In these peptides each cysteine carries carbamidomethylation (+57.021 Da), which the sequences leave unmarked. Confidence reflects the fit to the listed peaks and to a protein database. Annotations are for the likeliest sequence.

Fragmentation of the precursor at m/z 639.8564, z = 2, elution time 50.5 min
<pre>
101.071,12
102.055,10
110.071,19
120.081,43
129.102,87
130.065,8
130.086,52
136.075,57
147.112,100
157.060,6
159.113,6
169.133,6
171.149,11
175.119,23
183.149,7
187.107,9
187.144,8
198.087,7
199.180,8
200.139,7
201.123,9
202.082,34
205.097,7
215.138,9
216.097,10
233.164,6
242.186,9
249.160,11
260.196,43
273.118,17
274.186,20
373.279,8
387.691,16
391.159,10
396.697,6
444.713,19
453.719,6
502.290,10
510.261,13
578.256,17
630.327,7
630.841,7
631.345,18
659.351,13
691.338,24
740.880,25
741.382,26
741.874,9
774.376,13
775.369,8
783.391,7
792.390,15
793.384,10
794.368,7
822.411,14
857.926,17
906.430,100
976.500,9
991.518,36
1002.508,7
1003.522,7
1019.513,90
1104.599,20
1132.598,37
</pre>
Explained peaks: imm E at 102.055, y1-H2O at 129.102, y1-NH3 at 130.086, imm Y at 136.075, y1 at 147.112, IT-CO internal at 187.144, TN-H2O internal at 198.087, IT internal at 215.138, TN internal at 216.097, y2-H2O at 242.186, y2 at 260.196, y3 at 373.279, b6-H2O 2+ at 387.691, b6 2+ at 396.697, b7-H2O 2+ at 444.713, b7 2+ at 453.719, b8 2+ at 510.261, b4 at 578.256, precursor-NH3 2+ at 631.345, b5 at 691.338, b6-H2O at 774.376, b6 at 792.390, b7 at 906.430, a8 at 991.518, b8 at 1019.513, y9-H2O at 1104.599, b9 at 1132.598
Possible peptides:
1. RYEEITNLIK - high, 99%
Modifications: none
Monoisotopic mass: 1277.6980 Da
Bond coverage: 6 of 9
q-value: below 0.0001
Observed mass: 1277.698 Da

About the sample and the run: Species: Nasonia vitripennis. Digestion protease: trypsin. Instrument: Q Exactive HF.